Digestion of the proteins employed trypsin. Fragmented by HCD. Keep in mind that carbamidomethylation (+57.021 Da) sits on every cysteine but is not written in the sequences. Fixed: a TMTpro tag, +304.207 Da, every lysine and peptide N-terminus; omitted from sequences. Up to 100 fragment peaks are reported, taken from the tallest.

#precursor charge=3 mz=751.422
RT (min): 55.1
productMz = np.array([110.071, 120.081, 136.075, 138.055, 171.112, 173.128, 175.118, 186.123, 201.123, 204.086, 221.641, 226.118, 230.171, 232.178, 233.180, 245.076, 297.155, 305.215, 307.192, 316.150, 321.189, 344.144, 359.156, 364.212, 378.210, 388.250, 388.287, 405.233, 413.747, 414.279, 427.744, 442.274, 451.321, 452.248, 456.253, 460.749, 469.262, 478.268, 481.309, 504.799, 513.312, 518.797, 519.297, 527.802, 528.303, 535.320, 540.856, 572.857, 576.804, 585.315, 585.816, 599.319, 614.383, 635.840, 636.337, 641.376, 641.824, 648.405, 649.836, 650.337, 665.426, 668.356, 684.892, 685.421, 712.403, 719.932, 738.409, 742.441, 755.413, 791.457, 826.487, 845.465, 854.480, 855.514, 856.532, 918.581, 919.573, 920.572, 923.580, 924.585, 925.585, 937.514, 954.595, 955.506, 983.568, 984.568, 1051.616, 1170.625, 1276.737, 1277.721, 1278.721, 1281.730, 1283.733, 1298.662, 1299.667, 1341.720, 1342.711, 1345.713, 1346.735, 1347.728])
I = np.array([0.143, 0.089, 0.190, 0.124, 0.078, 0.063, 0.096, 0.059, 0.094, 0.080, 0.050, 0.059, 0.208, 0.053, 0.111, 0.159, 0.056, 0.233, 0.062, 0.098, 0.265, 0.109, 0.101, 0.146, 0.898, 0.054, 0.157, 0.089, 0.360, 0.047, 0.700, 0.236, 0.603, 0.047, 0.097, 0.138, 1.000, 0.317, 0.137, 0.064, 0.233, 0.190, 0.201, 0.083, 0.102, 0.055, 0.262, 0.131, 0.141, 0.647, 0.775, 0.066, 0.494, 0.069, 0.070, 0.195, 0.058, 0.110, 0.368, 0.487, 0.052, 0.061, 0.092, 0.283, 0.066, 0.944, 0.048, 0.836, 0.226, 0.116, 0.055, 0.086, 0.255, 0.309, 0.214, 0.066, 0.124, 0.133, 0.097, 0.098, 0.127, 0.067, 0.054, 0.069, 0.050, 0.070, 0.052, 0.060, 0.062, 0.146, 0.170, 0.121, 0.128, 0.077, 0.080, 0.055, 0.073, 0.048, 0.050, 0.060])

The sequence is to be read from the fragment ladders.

With a charge of 3+, the precursor at m/z 751.422 amounts to 2251.244 Da as a neutral molecule.

y ladder, read from the C-terminal end, beginning with water plus a proton (19.018):
y1 451.321: +432.303 = K(+304.21)
y2 614.383: +163.062 = Y
y3 685.421: +71.038 = A
y4 742.441: +57.020 = G
y6 954.595: +212.154 = a gap that could be L/I + V
Intact peptide (MH+) less the final y ion: 1297.66 = a stretch of undetermined residues

The b series goes from the N-terminus, and its starting value is a proton (1.007):
b1 442.274: +441.267 = H with the terminal +304.21
b2 513.312: +71.038 = A
b3 641.376: +128.064 = Q
b4 755.413: +114.037 = N
b5 854.480: +99.067 = V
b? 1298.662: +444.182 = a stretch of undetermined residues

Putting the steps together: HAQNV{444.182}{212.154}GAYK. This is not a full sequence.

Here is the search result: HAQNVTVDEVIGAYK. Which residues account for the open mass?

TVDE accounts for the 444.182 gap (calc. 444.186).
VI accounts for the 212.154 gap (calc. 212.152).
Calculated mass 2251.246 Da; observed 2251.244 Da.

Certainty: very high
Interpreted peaks:
- 451.321: y1
- 614.383: y2
- 685.421: y3
- 742.441: y4
- 954.595: y6
- 442.274: b1
- 221.641: b1(2+)
- 513.312: b2
- 641.376: b3
- 321.189: b3(2+)
- 755.413: b4
- 378.210: b4(2+)
- 854.480: b5
- 427.744: b5(2+)
- 478.268: b6(2+)
- 527.802: b7(2+)
- 585.315: b8(2+)
- 1298.662: b9
- 649.836: b9(2+)
- 937.514: b6-H2O
- 469.262: b6-H2O(2+)
- 518.797: b7-H2O(2+)
- 576.804: b8-NH3(2+)
- 414.279: a1
- 826.487: a5
- 171.112: internal IG
- 173.128: internal VT-CO
- 201.123: internal VT
- 245.076: internal DE
- 316.150: internal TVD
- 344.144: internal VDE
- 110.071: imm H
- 136.075: imm Y
- 305.215: cleaved tag
- 519.297: b7-H2O(2+) 13C
- 528.303: b7(2+) 13C
- 585.816: b8(2+) 13C
- 650.337: b9(2+) 13C
- 1299.667: b9 13C